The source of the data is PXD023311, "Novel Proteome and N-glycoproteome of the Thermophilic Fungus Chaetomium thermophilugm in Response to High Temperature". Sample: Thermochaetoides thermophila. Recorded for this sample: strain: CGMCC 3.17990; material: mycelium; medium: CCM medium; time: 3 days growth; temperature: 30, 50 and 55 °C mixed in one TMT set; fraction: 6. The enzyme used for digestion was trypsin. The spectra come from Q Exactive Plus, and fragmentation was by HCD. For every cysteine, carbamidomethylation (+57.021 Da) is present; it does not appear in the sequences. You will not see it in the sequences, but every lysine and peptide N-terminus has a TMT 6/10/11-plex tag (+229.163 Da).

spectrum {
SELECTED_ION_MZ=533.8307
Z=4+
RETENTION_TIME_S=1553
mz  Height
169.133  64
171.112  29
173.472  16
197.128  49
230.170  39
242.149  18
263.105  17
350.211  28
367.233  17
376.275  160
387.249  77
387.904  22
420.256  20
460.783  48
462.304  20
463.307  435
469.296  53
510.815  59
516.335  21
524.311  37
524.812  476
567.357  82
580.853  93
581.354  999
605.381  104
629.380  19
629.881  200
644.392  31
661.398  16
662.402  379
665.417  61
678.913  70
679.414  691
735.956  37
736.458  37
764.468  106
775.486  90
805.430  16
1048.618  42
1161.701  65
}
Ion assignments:
376.275 y1 +K
463.307 y2 +S
605.381 y4 +AA
662.402 y5 +G
775.486 y6 +I
387.249 b3 2+ +KAD
460.783 b4 2+ +F
1048.618 b5 +Q
524.812 b5 2+
1161.701 b6 +L
581.354 b6 2+
629.881 b7 2+ +P
679.414 b8 2+ +V
735.956 b9 2+ +I
764.468 b10 2+ +G
516.335 y3-H2O
644.392 y5-H2O
169.133 internal-PV-CO
171.112 internal-IG
197.128 internal-PV
242.149 internal-QL
367.233 internal-PVIG
230.170 cleaved tag
736.458 b9 2+ isotope
Leading candidate: KADFQLPVIGAASK
Estimated confidence: 99%
Calculated mass: 2131.2974 Da
Precursor error: -1.7 ppm
Explained intensity: 87%
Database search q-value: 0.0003
Protein match: Hydrolase-like protein (CTHT_0049390, G0SB94)
Taxon: Chaetomium thermophilum
Observed mass: 2131.294 Da
Order not fixed by the main ion series: K1-D3